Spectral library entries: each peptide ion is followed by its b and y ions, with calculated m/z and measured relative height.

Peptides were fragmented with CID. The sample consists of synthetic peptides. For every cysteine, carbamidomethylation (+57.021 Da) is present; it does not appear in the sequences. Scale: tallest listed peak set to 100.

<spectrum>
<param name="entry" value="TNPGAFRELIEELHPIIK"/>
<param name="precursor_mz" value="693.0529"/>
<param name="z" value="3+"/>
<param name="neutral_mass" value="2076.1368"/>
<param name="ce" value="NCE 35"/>
<mz>216.098 260.197 304.200 313.151 360.742 370.172 373.281 425.263 437.214 441.209 470.334 489.785 493.756 546.327 550.298 588.278 602.869 607.393 614.820 667.390 679.341 720.477 735.883 744.379 745.440 804.412 818.975 849.519 852.939 854.493 873.421 883.004 909.481 931.530 966.023 978.562 986.505 988.552 1091.646 1099.589 1204.730 1228.632 1333.773 1357.675 1470.759 1489.874</mz>
<intensity>2.6 0.9 0.6 0.1 0.8 0.2 0.6 0.7 0.2 0.3 7.6 1.2 1.3 1.4 1.2 0.3 1.5 6.6 2.4 1.9 3.0 2.7 2.0 0.3 0.4 3.9 4.2 2.8 0.4 2.6 0.8 6.7 3.1 100.0 9.6 4.6 1.6 0.4 1.2 1.2 0.1 0.6 0.1 0.3 0.6 0.1</intensity>
<ann>"b2" "y2" "y5++" "b3" "y6++" "b4" "y3" "y7++" "b8++" "b5" "y4" "y8++" "b9++" "y9++" "b10++" "b6" "y10++" "y5" "b11++" "y11++" "b12++" "y6" "b13++" "b7" "y12++" "b14++" "y13++" "y7" "b15++" "y14++" "b8" "y15++" "b16++" "y16++" "b17++" "y8" "b9" "y17++" "y9" "b10" "y10" "b11" "y11" "b12" "b13" "y12"</ann>
</spectrum>

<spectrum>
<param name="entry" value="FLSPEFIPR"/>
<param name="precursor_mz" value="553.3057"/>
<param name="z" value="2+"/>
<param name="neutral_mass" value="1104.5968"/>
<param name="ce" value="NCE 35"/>
<mz>175.119 261.160 272.172 331.187 348.192 379.713 385.256 423.229 445.245 479.771 532.324 574.287 661.367 721.356 758.420 834.440 845.452 931.492 958.536</mz>
<intensity>0.4 34.3 13.1 0.4 38.2 21.5 5.1 59.8 0.2 0.6 5.4 1.2 3.5 4.1 69.7 10.5 100.0 0.3 1.0</intensity>
<ann>"y1" "b2" "y2" "y5++" "b3" "y6++" "y3" "y7++" "b4" "y8++" "y4" "b5" "y5" "b6" "y6" "b7" "y7" "b8" "y8"</ann>
</spectrum>

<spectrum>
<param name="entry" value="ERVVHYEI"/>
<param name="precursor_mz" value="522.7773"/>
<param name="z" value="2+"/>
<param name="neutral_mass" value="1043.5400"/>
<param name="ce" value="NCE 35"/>
<mz>261.145 281.137 286.151 311.177 380.205 385.219 392.709 424.208 457.230 458.256 484.288 561.267 621.347 660.335 759.404 784.410 913.453 915.505</mz>
<intensity>1.9 0.1 0.9 12.2 0.1 1.0 24.8 6.0 100.0 34.0 11.9 6.5 35.1 0.5 1.0 14.4 1.4 0.2</intensity>
<ann>"y2" "y4++" "b2" "b5++" "y6++" "b3" "b6++" "y3" "b7++" "y7++" "b4" "y4" "b5" "y5" "y6" "b6" "b7" "y7"</ann>
</spectrum>